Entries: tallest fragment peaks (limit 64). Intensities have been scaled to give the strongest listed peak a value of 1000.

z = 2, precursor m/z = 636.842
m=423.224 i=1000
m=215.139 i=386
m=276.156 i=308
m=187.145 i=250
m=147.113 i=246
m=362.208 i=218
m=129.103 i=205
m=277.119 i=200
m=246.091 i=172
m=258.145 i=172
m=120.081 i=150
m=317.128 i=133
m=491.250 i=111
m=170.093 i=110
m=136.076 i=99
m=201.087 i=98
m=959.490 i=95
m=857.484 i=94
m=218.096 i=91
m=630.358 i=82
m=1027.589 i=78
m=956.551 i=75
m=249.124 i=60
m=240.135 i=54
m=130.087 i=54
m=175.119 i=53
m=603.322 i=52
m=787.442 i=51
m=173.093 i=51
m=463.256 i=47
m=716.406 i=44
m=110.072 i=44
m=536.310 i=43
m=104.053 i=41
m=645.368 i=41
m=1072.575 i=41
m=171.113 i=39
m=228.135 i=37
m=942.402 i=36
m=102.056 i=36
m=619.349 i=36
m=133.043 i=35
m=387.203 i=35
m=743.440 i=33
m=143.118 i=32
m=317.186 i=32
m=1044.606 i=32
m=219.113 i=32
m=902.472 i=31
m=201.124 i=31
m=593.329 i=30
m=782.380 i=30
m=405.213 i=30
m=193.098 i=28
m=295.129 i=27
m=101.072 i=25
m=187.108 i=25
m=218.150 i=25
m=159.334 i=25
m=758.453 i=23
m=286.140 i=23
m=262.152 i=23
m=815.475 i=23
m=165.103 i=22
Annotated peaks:
| m/z | ion |
|---|---|
| 147.113 | y1 |
| 129.103 | y1-H2O |
| 246.091 | b2 |
| 317.128 | b3 |
| 857.484 | y8 |
| 218.096 | a2 |
| 630.358 | y6 |
| 1027.589 | y10 |
| 956.551 | y9 |
| 130.087 | y1-NH3 |
| 104.053 | immonium M |
| 743.440 | y7 |
| 201.124 | y2-NH3 |
| 101.072 | immonium Q |
| 218.150 | y2 |
Top candidate: NMAVNLGQNLAK
Confidence: 0.99
Mods: none
Elemental formula: C53H93N17O17S
Intensity explained: 24%
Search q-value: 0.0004
Observed mass: 1271.669 Da
Residues whose order the peaks leave open: N1-M2, G7-L10

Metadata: Sample species: Actinia fragacea. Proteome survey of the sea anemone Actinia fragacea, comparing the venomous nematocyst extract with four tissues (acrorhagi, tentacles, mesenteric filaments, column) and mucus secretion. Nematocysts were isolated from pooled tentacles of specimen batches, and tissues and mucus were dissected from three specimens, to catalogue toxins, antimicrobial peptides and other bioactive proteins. Sample conditions: extract: SDT buffer protein extract, trypsin digest. Protein digestion was performed with trypsin. Instrument: Q Exactive HF (fragmentation by HCD).